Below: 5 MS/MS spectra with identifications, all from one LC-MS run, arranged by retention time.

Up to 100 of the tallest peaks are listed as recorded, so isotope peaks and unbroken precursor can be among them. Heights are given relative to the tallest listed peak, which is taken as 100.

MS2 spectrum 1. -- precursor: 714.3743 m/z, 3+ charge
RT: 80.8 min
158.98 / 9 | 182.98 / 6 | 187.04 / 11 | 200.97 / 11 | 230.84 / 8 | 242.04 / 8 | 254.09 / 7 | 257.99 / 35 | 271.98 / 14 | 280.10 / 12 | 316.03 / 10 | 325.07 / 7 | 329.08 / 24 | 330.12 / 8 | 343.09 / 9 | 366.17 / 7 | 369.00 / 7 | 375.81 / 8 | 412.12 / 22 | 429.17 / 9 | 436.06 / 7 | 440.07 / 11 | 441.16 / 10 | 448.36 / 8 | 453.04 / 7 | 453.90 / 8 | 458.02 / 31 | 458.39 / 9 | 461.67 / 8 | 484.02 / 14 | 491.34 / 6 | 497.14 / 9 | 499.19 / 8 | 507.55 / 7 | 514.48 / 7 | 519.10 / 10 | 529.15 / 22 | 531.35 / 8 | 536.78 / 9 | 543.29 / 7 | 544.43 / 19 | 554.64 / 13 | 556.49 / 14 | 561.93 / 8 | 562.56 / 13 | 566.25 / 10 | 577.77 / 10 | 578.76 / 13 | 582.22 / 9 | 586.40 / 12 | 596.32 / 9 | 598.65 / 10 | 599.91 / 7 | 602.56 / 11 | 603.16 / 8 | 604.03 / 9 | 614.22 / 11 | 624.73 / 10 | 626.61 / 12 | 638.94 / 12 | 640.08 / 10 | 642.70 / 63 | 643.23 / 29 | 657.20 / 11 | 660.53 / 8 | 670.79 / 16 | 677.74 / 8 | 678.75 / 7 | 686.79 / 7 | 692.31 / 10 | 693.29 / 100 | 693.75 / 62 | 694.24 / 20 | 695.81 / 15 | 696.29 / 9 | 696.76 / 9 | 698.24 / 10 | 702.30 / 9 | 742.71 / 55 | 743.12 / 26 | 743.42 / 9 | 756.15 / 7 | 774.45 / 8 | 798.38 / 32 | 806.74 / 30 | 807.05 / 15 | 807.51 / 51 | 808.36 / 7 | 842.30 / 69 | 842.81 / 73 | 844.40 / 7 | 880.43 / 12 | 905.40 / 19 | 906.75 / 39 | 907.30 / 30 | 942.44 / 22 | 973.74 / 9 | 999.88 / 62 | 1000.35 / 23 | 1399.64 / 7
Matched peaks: 257.99 -> b3, 329.08 -> b4, 429.17 -> y13^3+ or b9^2+, 440.07 -> b5-H2O, 458.02 -> b5, 461.67 -> y9^2+, 499.19 -> y5, 529.15 -> b6, 578.76 -> y11^2+, 614.22 -> y12^2+, 642.70 -> y13^2+, 657.20 -> b7, 693.29 -> y14^2+, 742.71 -> y15^2+, 756.15 -> b8, 806.74 -> y16^2+, 842.81 -> y17^2+, 905.40 -> y9-NH3, 906.75 -> y18^2+, 942.44 -> y19^2+, 999.88 -> y20^2+
Assignment: AADAEAQVTGAYAPIGRPVGAR, 0.99
Bonds covered: 12 of 21; Measured neutral mass: 2140.101 Da

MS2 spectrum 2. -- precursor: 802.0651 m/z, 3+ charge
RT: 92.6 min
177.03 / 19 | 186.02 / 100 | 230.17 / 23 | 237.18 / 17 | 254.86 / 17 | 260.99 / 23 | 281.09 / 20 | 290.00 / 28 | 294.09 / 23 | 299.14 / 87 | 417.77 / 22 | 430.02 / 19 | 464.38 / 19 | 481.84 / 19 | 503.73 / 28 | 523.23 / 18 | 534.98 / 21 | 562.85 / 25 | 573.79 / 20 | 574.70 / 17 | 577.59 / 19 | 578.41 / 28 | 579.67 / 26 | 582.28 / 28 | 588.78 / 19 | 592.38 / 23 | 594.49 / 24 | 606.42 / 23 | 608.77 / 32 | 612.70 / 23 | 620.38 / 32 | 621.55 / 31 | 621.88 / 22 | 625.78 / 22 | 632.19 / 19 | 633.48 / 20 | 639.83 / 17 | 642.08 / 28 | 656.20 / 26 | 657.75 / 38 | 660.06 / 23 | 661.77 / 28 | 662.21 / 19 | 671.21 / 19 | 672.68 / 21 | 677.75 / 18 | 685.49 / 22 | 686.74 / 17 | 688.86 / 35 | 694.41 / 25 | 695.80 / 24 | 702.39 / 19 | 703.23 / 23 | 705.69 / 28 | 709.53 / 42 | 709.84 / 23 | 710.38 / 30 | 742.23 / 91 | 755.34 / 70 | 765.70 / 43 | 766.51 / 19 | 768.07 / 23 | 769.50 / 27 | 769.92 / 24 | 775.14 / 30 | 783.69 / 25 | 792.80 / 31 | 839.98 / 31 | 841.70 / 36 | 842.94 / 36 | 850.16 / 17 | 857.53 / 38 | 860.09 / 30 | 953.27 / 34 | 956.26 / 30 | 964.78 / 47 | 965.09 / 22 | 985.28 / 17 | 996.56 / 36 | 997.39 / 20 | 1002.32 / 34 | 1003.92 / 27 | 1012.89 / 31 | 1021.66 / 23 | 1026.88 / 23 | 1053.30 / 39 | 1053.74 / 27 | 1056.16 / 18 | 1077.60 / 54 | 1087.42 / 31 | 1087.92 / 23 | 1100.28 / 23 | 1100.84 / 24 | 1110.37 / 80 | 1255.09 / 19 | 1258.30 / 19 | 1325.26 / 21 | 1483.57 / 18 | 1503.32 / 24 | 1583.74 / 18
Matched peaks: 186.02 -> b2, 281.09 -> b3-H2O, 294.09 -> y2, 299.14 -> b3, 562.85 -> b11-H2O^2+, 632.19 -> y11^2+, 661.77 -> b19^3+, 685.49 -> b7, 709.53 -> y12^2+ or b13^2+, 742.23 -> b8, 783.69 -> b14^2+, 857.53 -> b9, 860.09 -> y15^2+, 953.27 -> y17^2+, 1053.30 -> y19^2+, 1056.16 -> b20^2+, 1110.37 -> y20^2+
Assignment: GKIISSVGDERYLFSDGTGQM(+15.99)K, 0.98
Bonds covered: 10 of 21; Protein: NirD/YgiW/YdeI family stress tolerance protein (H16_B0194, Q0K4S9); Protein's organism: Cupriavidus necator; Measured neutral mass: 2403.173 Da

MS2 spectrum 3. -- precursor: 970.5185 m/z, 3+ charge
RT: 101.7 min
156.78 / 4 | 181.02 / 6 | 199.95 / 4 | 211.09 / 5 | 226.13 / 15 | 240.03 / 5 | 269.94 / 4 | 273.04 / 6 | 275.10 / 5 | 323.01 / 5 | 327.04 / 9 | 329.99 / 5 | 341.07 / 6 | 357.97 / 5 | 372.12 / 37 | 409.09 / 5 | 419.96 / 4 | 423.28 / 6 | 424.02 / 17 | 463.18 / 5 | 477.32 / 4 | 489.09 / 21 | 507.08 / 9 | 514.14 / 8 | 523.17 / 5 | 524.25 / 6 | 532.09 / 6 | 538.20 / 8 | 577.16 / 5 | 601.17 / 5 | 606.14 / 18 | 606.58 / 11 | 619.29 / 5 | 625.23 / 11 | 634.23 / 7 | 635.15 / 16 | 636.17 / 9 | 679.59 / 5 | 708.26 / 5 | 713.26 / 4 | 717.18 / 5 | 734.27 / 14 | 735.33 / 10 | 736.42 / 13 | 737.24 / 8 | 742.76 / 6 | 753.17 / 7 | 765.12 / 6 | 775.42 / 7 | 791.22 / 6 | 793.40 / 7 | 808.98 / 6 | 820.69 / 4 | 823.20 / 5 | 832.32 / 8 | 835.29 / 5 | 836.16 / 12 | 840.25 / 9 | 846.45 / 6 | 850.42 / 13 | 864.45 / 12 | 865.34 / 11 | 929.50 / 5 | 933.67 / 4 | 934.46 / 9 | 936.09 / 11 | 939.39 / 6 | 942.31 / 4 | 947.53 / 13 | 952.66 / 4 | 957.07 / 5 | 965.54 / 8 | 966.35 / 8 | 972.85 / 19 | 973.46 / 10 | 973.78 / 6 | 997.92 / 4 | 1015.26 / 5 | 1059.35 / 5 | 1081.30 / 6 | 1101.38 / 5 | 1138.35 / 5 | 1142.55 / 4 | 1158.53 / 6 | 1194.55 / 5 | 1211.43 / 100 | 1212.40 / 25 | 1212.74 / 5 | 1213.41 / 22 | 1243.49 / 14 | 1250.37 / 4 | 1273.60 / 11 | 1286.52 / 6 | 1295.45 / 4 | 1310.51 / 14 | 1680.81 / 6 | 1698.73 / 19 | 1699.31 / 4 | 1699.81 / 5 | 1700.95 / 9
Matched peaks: 240.03 -> b3, 275.10 -> y2, 323.01 -> b4-H2O, 341.07 -> b4, 372.12 -> y3, 424.02 -> b5-H2O, 514.14 -> y5, 601.17 -> y6, 606.14 -> y12^2+, 634.23 -> b7-H2O, 736.42 -> b16^2+, 840.25 -> y8-NH3, 846.45 -> b9-H2O, 850.42 -> b18^2+, 864.45 -> b9, 947.53 -> b10-H2O, 965.54 -> b10, 972.85 -> y20^2+, 1194.55 -> y12-NH3, 1211.43 -> y12, 1212.40 -> y12 isotope, 1273.60 -> b14, 1310.51 -> y13, 1680.81 -> b18-H2O, 1698.73 -> b18
Assignment: APATTPLLVTPPGGPTQVPEGAQQSAAPKQ, 0.90
Bonds covered: 12 of 29; Protein: Hypothetical membrane associated protein (H16_A2637, Q0K8F2); Protein's organism: Cupriavidus necator; Measured neutral mass: 2908.534 Da

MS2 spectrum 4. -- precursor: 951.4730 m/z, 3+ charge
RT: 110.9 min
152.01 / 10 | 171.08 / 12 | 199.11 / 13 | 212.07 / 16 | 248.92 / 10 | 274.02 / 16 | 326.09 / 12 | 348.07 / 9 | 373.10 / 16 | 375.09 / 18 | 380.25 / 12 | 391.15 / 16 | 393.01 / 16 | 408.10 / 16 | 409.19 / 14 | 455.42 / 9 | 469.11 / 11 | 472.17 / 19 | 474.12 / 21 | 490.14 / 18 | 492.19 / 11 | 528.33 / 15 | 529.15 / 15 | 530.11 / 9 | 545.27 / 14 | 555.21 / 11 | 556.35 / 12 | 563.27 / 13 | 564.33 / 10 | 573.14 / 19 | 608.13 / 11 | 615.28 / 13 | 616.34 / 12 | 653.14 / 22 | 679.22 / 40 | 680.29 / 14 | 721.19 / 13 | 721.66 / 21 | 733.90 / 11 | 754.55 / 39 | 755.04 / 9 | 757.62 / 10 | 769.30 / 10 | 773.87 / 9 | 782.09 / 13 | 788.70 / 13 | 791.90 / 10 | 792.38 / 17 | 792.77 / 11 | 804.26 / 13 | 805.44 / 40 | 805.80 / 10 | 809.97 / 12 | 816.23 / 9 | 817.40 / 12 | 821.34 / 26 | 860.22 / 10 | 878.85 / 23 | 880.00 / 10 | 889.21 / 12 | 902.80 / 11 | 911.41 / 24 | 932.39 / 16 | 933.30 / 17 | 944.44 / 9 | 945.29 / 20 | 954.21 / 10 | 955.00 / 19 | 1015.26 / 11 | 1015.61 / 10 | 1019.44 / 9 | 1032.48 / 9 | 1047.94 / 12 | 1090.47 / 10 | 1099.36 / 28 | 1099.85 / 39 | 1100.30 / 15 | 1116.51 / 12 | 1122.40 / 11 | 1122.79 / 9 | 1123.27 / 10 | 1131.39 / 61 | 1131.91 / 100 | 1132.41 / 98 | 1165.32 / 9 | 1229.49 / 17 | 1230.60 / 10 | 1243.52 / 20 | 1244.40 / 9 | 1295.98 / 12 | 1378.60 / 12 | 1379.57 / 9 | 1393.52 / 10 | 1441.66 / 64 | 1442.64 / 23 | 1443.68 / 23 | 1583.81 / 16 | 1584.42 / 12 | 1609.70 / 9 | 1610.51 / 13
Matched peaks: 171.08 -> a2, 199.11 -> b2, 469.11 -> y3, 472.17 -> b5-H2O, 490.14 -> b5, 573.14 -> b6-H2O, 615.28 -> y11^2+, 679.22 -> y5, 680.29 -> y5 isotope, 754.55 -> y22^3+ or b16^2+, 805.44 -> y15^2+, 816.23 -> y6 or b9, 944.44 -> y8, 1019.44 -> y19^2+ or b22^2+, 1032.48 -> b11, 1047.94 -> y20^2+, 1116.51 -> y10, 1131.91 -> y22^2+, 1229.49 -> y11, 1230.60 -> y11 isotope, 1243.52 -> b13, 1244.40 -> b13 isotope, 1393.52 -> b15-H2O, 1441.66 -> y13, 1442.64 -> y13 isotope, 1609.70 -> y15
Assignment: VVGSFTPAGESPNPAPDLTAAGHPIM(+15.99)FR, 0.99
Bonds covered: 12 of 27; Measured neutral mass: 2851.397 Da

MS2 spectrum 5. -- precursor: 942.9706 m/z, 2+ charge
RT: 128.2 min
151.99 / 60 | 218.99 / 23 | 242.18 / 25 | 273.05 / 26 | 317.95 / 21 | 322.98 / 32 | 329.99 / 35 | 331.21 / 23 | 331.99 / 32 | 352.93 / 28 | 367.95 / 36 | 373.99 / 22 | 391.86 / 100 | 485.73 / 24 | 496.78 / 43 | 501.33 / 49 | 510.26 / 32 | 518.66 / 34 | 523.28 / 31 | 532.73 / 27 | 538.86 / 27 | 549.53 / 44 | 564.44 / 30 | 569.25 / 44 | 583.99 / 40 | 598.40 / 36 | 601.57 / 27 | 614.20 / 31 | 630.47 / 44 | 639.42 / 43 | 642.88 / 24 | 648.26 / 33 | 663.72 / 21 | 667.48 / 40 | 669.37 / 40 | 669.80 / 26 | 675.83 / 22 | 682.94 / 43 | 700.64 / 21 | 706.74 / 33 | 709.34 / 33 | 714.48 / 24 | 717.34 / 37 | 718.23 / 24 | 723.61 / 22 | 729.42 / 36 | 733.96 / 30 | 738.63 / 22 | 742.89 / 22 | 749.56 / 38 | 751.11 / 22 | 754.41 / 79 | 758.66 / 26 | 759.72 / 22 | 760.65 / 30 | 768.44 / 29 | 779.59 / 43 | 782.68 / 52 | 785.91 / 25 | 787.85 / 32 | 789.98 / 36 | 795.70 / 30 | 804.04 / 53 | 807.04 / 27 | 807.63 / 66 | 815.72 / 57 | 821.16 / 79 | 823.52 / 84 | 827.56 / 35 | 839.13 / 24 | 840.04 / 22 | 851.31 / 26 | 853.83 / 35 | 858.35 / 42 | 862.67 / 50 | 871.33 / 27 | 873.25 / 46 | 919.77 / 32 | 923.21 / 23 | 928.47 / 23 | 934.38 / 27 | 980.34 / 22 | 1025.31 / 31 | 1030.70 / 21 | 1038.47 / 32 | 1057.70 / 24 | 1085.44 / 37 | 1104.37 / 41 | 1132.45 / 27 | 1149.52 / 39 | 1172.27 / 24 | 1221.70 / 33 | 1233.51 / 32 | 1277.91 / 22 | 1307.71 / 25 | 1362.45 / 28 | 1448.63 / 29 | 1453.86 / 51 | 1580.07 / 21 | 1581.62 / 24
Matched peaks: 501.33 -> y5, 598.40 -> y6, 669.37 -> y7, 782.68 -> y8, 871.33 -> a8, 928.47 -> a9, 1149.52 -> y11
Assignment: GFEVVGFYGM(+15.99)LAPAGTPR, 0.90
Bonds covered: 5 of 17; Protein: Probable extra-cytoplasmic solute receptor (H16_B0766, Q0K361); Protein's organism: Cupriavidus necator; Measured neutral mass: 1883.927 Da

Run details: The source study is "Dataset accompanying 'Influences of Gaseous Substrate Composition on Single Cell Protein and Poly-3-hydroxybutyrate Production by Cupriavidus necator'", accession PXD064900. The sample is from Cupriavidus necator H16. Cupriavidus necator was grown in bioreactors on different H2:CO2 gas ratios (1:1, 3:1, 8:1) to study single cell protein and PHB production. Cell pellets were sampled on days 0, 1 and 7 for label-free proteomics to compare protein expression across gas ratios and time. Recorded for this sample: strain: H16 (ATCC 17699); material: cell pellet; medium: defined minimal medium DSM 55 modified. Cleavage enzyme: trypsin. Instrument: Orbitrap Fusion Lumos. MS2 resolution: low (0.5 m/z tolerance).